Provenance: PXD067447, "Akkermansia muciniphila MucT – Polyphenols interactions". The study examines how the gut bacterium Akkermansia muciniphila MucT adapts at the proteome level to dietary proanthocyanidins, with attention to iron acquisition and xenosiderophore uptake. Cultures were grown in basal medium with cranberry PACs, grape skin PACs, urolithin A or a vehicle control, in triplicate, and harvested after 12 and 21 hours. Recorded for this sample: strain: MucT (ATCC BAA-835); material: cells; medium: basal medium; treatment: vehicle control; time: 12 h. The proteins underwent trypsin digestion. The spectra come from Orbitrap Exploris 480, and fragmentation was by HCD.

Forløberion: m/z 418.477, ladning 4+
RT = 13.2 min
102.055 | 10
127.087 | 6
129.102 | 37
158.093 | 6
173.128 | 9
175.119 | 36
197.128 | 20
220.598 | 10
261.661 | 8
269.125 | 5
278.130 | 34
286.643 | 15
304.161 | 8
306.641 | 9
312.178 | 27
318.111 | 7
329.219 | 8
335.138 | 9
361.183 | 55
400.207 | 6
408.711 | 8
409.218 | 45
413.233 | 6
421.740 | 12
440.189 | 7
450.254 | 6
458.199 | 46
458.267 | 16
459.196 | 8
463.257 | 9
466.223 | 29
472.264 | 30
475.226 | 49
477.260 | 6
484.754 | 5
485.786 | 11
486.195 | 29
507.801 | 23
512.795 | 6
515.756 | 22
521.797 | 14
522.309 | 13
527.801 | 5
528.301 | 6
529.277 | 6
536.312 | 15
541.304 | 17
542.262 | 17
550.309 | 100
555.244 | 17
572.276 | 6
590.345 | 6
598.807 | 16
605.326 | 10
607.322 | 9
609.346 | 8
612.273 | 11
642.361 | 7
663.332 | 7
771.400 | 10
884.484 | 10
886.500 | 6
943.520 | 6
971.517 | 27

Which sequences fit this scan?
- KSIELDRTVGPNGER, probability 99%

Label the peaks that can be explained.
{"175.119": "y1", "304.161": "y2", "361.183": "y3", "475.226": "y4", "572.276": "y5", "286.643": "y5²⁺", "607.322": "y11²⁺", "329.219": "b3", "421.740": "b7²⁺", "943.520": "b8", "472.264": "b8²⁺", "521.797": "b9²⁺", "550.309": "b10²⁺", "158.093": "y1-NH3", "458.199": "y4-NH3", "278.130": "y5-NH3²⁺", "612.273": "y6-NH3", "306.641": "y6-NH3²⁺", "484.754": "y9-NH3²⁺", "542.262": "y10-NH3²⁺", "598.807": "y11-NH3²⁺", "663.332": "y12-NH3²⁺", "463.257": "b8-H2O²⁺", "512.795": "b9-H2O²⁺", "541.304": "b10-H2O²⁺", "269.125": "int GPN", "102.055": "immonium E"}